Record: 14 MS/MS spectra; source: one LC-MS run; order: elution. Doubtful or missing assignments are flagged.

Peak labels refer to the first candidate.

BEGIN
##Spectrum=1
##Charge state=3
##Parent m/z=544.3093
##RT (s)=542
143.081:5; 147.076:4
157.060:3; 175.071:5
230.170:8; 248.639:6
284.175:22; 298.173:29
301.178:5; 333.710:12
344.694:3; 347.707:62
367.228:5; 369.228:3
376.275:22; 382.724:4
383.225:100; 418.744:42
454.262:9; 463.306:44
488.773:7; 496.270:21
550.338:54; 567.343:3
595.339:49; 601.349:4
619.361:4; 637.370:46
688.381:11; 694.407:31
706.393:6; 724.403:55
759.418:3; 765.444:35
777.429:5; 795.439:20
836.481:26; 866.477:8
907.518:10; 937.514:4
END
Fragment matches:
376.275 → y1 +K[TMT6plex]
463.306 → y2 +S
550.338 → y3 +S
637.370 → y4 +S
724.403 → y5 +S
795.439 → y6 +A
866.477 → y7 +A
937.514 → y8 +A
367.228 → b1 +[TMT6plex]-H
496.270 → b2 +E
248.639 → b2²⁺
595.339 → b3 +V
298.173 → b3²⁺
694.407 → b4 +V
347.707 → b4²⁺
765.444 → b5 +A
383.225 → b5²⁺
836.481 → b6 +A
418.744 → b6²⁺
907.518 → b7 +A
454.262 → b7²⁺
619.361 → y4-H2O
706.393 → y5-H2O
777.429 → y6-H2O
488.773 → b8-H2O²⁺
567.343 → a3
143.081 → int AA
147.076 → int SS-CO
157.060 → int SS-H2O
175.071 → int SS
230.170 → tag ion
What it could be: {"[TMT6plex]-HEVVAAASSSSK[TMT6plex]": "99%"}
Precursor error: -1.9 ppm | Neutral mass: 1629.906 Da

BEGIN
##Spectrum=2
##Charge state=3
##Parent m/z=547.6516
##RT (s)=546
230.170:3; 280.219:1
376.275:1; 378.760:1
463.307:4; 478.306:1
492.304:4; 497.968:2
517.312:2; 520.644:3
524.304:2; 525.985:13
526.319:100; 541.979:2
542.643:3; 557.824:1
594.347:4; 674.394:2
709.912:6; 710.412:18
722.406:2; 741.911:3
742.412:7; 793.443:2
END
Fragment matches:
376.275 → y1 +K[TMT6plex]
463.307 → y2 +S
594.347 → y3 +M
722.406 → y4 +Q
793.443 → y5 +A
524.304 → b6²⁺
526.319 → p-CH4SO³⁺
541.979 → p-NH3³⁺
230.170 → tag ion
What it could be: {"[TMT6plex]-K[TMT6plex]GGM[Oxidation]AQMSK[TMT6plex]": "90%"}
Precursor error: -1.7 ppm | Neutral mass: 1639.933 Da

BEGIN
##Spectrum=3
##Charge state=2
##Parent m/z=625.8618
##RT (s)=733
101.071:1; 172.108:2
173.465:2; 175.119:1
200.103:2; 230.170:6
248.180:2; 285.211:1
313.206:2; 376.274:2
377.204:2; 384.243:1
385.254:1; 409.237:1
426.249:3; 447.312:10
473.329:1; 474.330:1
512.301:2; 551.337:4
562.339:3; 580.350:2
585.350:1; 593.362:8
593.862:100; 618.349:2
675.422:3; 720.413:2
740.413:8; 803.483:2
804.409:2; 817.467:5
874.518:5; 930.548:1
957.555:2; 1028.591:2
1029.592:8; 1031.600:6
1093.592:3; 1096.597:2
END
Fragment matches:
376.274 → y1 +K[TMT6plex]
447.312 → y2 +A
562.339 → y3 +D
675.422 → y4 +L
803.483 → y5 +Q
874.518 → y6 +A
377.204 → b1 +[TMT6plex]-M[Oxidation]
804.409 → b5
384.243 → b2-CH4SO
512.301 → b3-CH4SO
740.413 → b5-CH4SO
593.862 → p-CH4SO²⁺
101.071 → imm. Q
230.170 → tag ion
What it could be: {"[TMT6plex]-M[Oxidation]AQLDAK[TMT6plex]": "90%"}
Precursor error: -1.2 ppm | Neutral mass: 1249.709 Da

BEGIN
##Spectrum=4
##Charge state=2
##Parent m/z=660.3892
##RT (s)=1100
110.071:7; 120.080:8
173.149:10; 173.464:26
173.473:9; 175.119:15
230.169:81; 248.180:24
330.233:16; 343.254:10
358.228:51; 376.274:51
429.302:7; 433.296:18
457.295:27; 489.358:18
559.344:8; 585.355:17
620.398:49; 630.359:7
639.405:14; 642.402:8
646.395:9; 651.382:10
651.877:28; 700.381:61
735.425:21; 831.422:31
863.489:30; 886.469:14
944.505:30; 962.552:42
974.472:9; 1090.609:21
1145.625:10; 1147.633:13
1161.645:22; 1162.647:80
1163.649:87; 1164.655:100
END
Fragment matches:
376.274 → y1 +K[TMT6plex]
489.358 → y2 +I
620.398 → y3 +M
735.425 → y4 +D
863.489 → y5 +Q
962.552 → y6 +V
358.228 → b1 +[TMT6plex]-Q
457.295 → b2 +V
585.355 → b3 +Q
700.381 → b4 +D
831.422 → b5 +M
944.505 → b6 +I
330.233 → a1
429.302 → a2
651.382 → p-H2O²⁺
651.877 → p-NH3²⁺
230.169 → tag ion
What it could be: {"[TMT6plex]-QVQDMIK[TMT6plex]": "99%"}
Precursor error: -3.5 ppm | Neutral mass: 1318.764 Da

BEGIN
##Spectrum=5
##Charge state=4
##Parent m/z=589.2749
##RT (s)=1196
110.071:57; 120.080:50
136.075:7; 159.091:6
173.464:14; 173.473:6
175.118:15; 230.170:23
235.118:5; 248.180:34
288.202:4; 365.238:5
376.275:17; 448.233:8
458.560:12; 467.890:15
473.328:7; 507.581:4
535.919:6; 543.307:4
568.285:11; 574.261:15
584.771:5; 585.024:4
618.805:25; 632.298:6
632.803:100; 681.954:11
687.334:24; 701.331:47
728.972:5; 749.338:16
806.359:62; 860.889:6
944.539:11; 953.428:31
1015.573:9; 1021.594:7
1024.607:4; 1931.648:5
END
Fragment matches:
175.118 → y1 +R
288.202 → y2 +I
448.233 → y3 +C[Carbamidomethyl]
749.338 → y5 +DW
806.359 → y6 +G
953.428 → y7 +F
568.285 → b8²⁺
632.803 → b9²⁺ +E
701.331 → b10²⁺ +H
467.890 → b10³⁺
535.919 → b12³⁺ +FG
860.889 → b13²⁺ +D
574.261 → b13³⁺
365.238 → a1
584.771 → p-H2O⁴⁺
110.071 → imm. H
120.080 → imm. F
136.075 → imm. Y
159.091 → imm. W
230.170 → tag ion
585.024 → p-H2O⁴⁺+i
What it could be: {"[TMT6plex]-YAAEREEGEHFGDWC[Carbamidomethyl]IR": "99%"}
Precursor error: -1.9 ppm | Neutral mass: 2353.070 Da

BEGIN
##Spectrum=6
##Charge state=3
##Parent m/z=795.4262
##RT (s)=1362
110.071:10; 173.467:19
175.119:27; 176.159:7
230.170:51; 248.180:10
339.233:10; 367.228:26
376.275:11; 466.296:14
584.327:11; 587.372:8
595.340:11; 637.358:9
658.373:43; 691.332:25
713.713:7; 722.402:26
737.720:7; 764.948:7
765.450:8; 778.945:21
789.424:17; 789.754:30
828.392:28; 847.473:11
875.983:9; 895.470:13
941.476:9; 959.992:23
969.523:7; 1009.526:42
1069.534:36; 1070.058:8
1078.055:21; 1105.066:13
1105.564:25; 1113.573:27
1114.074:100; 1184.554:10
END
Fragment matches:
175.119 → y1 +R
691.332 → y6
828.392 → y7 +H
941.476 → y8 +I
1069.534 → y9 +Q
1184.554 → y10 +D
895.470 → y13²⁺ +TFK[TMT6plex]
959.992 → y14²⁺ +E
1009.526 → y15²⁺ +V
367.228 → b1 +[TMT6plex]-H
466.296 → b2 +V
595.340 → b3 +E
658.373 → b7²⁺
722.402 → b8²⁺ +Q
778.945 → b9²⁺ +I
847.473 → b10²⁺ +H
875.983 → b11²⁺ +G
1070.058 → b14²⁺ +WMA
339.233 → a1
789.424 → p-H2O³⁺
789.754 → p-NH3³⁺
110.071 → imm. H
230.170 → tag ion
What it could be: {"[TMT6plex]-HVETFK[TMT6plex]DQIHGWMAAR": "99%"}
Precursor error: -2.4 ppm | Neutral mass: 2383.257 Da

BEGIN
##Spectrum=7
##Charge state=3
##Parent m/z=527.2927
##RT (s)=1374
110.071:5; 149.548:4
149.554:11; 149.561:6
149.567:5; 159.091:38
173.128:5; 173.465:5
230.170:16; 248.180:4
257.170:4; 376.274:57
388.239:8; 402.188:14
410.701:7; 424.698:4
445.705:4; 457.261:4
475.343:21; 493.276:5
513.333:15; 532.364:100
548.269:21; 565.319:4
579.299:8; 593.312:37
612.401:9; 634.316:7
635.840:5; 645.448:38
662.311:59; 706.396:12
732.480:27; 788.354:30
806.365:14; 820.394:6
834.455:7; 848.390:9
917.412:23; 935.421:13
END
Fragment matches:
376.274 → y1 +K[TMT6plex]
475.343 → y2 +V
532.364 → y3 +G
645.448 → y4 +L
732.480 → y5 +S
388.239 → b2 +[TMT6plex]-SA
548.269 → b3 +C[Carbamidomethyl]
662.311 → b4 +N
848.390 → b5 +W
935.421 → b6 +S
917.412 → b6-H2O
634.316 → a4
820.394 → a5
159.091 → imm. W
230.170 → tag ion
What it could be: {"[TMT6plex]-SAC[Carbamidomethyl]NWSLGVK[TMT6plex]": "99%"}
Precursor error: -2.0 ppm | Neutral mass: 1578.856 Da
Further peaks fit a co-eluting peptide: [TMT6plex]-FSEIQLGDC[Carbamidomethyl]GGVVHK[TMT6plex] [z=4] - y2 513.333, b3 593.312, y3 612.401, b4 706.396, b5 834.455

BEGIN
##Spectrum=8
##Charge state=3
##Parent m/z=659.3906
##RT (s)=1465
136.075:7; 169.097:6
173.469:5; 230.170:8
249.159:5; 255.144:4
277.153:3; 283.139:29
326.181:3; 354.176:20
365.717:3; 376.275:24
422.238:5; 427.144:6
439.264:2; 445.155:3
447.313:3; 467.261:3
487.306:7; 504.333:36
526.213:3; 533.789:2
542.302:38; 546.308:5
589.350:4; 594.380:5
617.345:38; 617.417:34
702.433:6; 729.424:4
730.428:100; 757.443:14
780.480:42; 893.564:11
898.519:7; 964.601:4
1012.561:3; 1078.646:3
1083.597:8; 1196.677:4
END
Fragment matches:
376.275 → y1 +K[TMT6plex]
504.333 → y2 +Q
617.417 → y3 +L
780.480 → y4 +Y
893.564 → y5 +L
964.601 → y6 +A
1078.646 → y7 +N
546.308 → b4
617.345 → b5 +A
730.428 → b6 +I
898.519 → b8 +PA
1012.561 → b9 +N
1083.597 → b10 +A
1196.677 → b11 +L
487.306 → y2-NH3
589.350 → a5
702.433 → a6
169.097 → int PA
249.159 → int LY-CO
277.153 → int LY
283.139 → int PAN
354.176 → int PANA
467.261 → int PANAL
136.075 → imm. Y
230.170 → tag ion
What it could be: {"[TMT6plex]-TAGSAIPANALYLQK[TMT6plex]": "99%"}
Precursor error: -0.4 ppm | Neutral mass: 1975.150 Da

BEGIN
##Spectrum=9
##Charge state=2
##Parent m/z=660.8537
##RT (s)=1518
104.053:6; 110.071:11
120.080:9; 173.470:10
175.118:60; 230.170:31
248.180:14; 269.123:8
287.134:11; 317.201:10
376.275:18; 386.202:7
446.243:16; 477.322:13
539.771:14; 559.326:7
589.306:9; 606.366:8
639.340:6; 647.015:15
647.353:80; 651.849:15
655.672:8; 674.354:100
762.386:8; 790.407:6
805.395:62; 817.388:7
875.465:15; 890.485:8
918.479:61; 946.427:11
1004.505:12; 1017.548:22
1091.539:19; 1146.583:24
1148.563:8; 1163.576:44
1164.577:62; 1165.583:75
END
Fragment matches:
175.118 → y1 +R
647.353 → y5
762.386 → y6 +D
875.465 → y7 +L
1004.505 → y8 +E
317.201 → b1 +[TMT6plex]-S
446.243 → b2 +E
559.326 → b3 +L
674.354 → b4 +D
805.395 → b5 +M
918.479 → b6 +L
1017.548 → b7 +V
1146.583 → b8 +E
287.134 → y2-NH3
386.202 → y3-NH3
890.485 → a6
651.849 → p-H2O²⁺
104.053 → imm. M
230.170 → tag ion
What it could be: {"[TMT6plex]-SELDMLVER": "99%"}
Precursor error: -2.2 ppm | Neutral mass: 1319.693 Da

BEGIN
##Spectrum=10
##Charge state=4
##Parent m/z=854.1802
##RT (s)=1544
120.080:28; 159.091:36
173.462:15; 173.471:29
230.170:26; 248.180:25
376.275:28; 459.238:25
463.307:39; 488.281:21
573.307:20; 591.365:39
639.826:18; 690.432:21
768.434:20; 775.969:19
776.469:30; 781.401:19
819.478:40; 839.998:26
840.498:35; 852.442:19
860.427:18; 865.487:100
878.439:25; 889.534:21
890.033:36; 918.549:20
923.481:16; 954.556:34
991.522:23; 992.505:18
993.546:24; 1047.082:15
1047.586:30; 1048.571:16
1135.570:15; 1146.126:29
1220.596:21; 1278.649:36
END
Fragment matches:
768.434 → y8
865.487 → y9 +P
993.546 → y10 +Q
878.439 → b7
991.522 → b8 +I
860.427 → b7-H2O
120.080 → imm. F
230.170 → tag ion
What it could be: {"[TMT6plex]-SSGQTSTIGQTPMGQAPMGQFVQPPPSAGALR": "60%", "none of these": "40%"}
Neutral mass: 3412.692 Da
Further peaks fit a co-eluting peptide: [TMT6plex]-IDDQTFGVDLEAR [z=2] - y4 488.281, b3 573.307, y10 1135.570, b9 1220.596

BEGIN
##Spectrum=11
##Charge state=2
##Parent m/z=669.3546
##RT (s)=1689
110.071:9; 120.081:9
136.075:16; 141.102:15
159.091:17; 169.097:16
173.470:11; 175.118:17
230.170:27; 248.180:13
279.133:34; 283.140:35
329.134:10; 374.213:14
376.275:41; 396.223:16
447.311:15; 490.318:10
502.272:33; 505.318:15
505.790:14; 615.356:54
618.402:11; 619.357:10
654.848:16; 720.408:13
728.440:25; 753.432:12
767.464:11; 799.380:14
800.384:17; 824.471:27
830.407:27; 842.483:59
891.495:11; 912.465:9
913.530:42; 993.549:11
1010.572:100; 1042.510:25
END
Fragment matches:
175.118 → y1 +R
283.140 → y4²⁺ +DFQ
120.081 → imm. F
230.170 → tag ion
What it could be: {"[TMT6plex]-LIDMADFQR": "90%"}
Precursor error: -4.9 ppm | Neutral mass: 1336.695 Da

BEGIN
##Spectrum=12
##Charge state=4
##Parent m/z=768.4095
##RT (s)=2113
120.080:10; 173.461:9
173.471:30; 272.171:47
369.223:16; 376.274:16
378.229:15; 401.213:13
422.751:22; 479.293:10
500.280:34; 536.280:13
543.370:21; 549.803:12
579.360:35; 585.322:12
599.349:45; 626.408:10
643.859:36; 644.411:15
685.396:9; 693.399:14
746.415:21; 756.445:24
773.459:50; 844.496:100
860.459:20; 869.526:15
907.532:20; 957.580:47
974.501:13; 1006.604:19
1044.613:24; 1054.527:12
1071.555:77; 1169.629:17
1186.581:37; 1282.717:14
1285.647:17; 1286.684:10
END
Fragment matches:
272.171 → y2 +PR
401.213 → y3 +E
500.280 → y4 +V
599.349 → y5 +V
746.415 → y6 +F
860.459 → y7 +N
974.501 → y8 +N
1071.555 → y9 +P
536.280 → y9²⁺
1186.581 → y10 +D
1285.647 → y11 +V
543.370 → b3 +[TMT6plex]-SIL
644.411 → b4 +T
773.459 → b5 +E
844.496 → b6 +A
957.580 → b7 +L
1044.613 → b8 +S
1054.527 → y9-NH3
626.408 → b4-H2O
120.080 → imm. F
What it could be: {"[TMT6plex]-SILTEALSNQVESALVDPNNFVVEPR": "99%"}
Precursor error: -3.1 ppm | Neutral mass: 3069.609 Da

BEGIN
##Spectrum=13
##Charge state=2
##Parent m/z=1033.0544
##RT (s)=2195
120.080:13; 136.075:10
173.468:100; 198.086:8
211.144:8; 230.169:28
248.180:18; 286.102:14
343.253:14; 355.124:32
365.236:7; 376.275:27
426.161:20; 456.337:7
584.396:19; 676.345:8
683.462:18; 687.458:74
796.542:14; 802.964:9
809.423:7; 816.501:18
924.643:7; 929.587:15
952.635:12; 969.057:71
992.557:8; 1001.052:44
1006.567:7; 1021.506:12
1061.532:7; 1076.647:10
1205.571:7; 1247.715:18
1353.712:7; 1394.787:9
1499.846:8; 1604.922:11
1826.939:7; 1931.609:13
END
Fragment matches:
343.253 → b1 +[TMT6plex]-L
456.337 → b2 +I
584.396 → b3 +Q
683.462 → b4 +V
796.542 → b5 +L
952.635 → b7 +GV
924.643 → a7
1001.052 → p-CH4SO²⁺
230.169 → tag ion
What it could be: {"[TMT6plex]-LIQVLGVLM[Oxidation]GVDMEM[Oxidation]R": "30%", "[TMT6plex]-LIQVLGVLMGVDM[Oxidation]EM[Oxidation]R": "30%", "[TMT6plex]-LIQVLGVLM[Oxidation]GVDM[Oxidation]EMR": "30%"}
The fragments leave the site open.
Neutral mass: 2064.094 Da

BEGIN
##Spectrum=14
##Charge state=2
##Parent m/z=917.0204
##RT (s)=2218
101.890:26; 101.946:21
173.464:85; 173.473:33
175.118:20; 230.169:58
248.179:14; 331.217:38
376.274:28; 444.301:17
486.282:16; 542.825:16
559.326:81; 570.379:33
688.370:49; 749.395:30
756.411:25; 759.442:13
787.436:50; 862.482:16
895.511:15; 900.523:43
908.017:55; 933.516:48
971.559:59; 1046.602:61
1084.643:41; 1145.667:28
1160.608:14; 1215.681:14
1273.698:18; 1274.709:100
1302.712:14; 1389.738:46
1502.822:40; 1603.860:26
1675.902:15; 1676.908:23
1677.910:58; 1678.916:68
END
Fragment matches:
175.118 → y1 +R
749.395 → y7
862.482 → y8 +I
933.516 → y9 +A
1046.602 → y10 +L
1145.667 → y11 +V
1274.709 → y12 +E
1389.738 → y13 +D
1502.822 → y14 +L
331.217 → b1 +[TMT6plex]-T
444.301 → b2 +L
559.326 → b3 +D
688.370 → b4 +E
787.436 → b5 +V
900.523 → b6 +L
971.559 → b7 +A
1084.643 → b8 +I
1215.681 → b9 +M
1302.712 → b10 +S
759.442 → a5
908.017 → p-H2O²⁺
230.169 → tag ion
What it could be: {"[TMT6plex]-TLDEVLAIMSLGVSR": "99%"}
Precursor error: -1.0 ppm | Neutral mass: 1832.026 Da

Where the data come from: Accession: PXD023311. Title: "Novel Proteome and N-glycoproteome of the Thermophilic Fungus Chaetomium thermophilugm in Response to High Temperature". Sample source (organism): Thermochaetoides thermophila. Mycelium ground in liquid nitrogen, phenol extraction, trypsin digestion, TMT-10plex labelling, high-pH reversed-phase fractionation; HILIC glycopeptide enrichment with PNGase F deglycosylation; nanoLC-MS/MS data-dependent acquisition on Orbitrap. Digestion was done with trypsin. Spectra were acquired by HCD fragmentation; the instrument was Q Exactive Plus.